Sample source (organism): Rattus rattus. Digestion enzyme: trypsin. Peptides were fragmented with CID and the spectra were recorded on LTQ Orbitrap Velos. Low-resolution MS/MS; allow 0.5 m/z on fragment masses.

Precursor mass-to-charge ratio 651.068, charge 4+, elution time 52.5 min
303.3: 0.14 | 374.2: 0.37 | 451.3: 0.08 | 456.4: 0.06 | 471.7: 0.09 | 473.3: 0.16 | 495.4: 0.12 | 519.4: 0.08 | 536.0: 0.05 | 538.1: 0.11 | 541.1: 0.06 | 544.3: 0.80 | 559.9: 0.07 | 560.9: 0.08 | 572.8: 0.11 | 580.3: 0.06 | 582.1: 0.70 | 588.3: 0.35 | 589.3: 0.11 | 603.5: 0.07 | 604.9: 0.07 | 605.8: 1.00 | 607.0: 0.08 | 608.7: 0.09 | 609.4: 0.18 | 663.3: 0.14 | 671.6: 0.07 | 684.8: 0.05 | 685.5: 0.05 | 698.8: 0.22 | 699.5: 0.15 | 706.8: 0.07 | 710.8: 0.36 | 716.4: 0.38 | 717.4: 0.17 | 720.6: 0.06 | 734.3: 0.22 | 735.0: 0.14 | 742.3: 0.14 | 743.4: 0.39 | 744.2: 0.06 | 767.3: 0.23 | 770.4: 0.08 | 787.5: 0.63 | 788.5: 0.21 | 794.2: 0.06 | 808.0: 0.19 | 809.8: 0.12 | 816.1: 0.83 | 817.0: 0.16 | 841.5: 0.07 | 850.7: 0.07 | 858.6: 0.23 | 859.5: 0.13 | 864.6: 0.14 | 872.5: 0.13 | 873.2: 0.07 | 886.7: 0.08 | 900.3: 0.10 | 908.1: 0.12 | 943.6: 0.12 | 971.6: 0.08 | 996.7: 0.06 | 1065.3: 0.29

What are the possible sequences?
[+304.2054]-ADRDESSPYAAM[+31.9898]LAAQDVAQR, high, 90%

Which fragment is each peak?
303.3 -> y2, 374.2 -> y3, 456.4 -> y4-17, 473.3 -> y4, 582.1 -> b8(2+), 588.3 -> y5, 589.3 -> y5 13C, 603.5 -> y11(2+), 663.3 -> b9(2+), 716.4 -> y6, 717.4 -> y6 13C, 720.6 -> y13(2+), 734.3 -> b11(2+), 770.4 -> y7-17, 787.5 -> y7, 788.5 -> y7 13C, 816.1 -> b12(2+), 841.5 -> y8-17, 858.6 -> y8, 859.5 -> y8 13C, 872.5 -> b13(2+), 908.1 -> b14(2+), 943.6 -> b15(2+), 971.6 -> y9, 1065.3 -> b17(2+)

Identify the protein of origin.
Small ribosomal subunit protein uS11 (Rps14, P13471, Rattus norvegicus), residues 64 to 84.